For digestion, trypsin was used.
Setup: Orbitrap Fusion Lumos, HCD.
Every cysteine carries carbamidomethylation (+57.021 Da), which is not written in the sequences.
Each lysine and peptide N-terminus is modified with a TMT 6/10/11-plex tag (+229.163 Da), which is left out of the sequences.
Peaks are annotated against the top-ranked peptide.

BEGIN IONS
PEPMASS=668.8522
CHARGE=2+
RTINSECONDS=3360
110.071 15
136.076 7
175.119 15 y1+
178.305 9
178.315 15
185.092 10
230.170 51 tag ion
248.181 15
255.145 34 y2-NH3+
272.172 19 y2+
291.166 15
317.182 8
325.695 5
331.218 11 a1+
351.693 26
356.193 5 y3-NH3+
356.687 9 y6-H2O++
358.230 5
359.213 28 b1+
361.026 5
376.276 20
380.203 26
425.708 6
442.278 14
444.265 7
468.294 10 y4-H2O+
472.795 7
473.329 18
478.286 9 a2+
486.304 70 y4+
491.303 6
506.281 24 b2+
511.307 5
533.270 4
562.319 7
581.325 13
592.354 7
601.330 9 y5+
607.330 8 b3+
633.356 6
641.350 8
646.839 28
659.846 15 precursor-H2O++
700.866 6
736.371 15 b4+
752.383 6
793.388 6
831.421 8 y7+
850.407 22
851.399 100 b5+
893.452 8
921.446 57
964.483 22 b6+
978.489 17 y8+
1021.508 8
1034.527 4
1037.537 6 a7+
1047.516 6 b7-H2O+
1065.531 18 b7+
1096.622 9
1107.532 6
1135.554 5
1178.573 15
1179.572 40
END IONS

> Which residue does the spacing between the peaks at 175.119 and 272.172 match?
Measured gap 97.053 versus residue mass 97.053: a match to proline (P).

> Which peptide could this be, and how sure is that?
EFTEDLTPR
Assignment confidence: 99%

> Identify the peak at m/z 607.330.
For m/z 607.330, the assignment is b3+: the first 3 residues (EFT), charge 1+.

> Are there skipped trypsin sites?
No missed sites.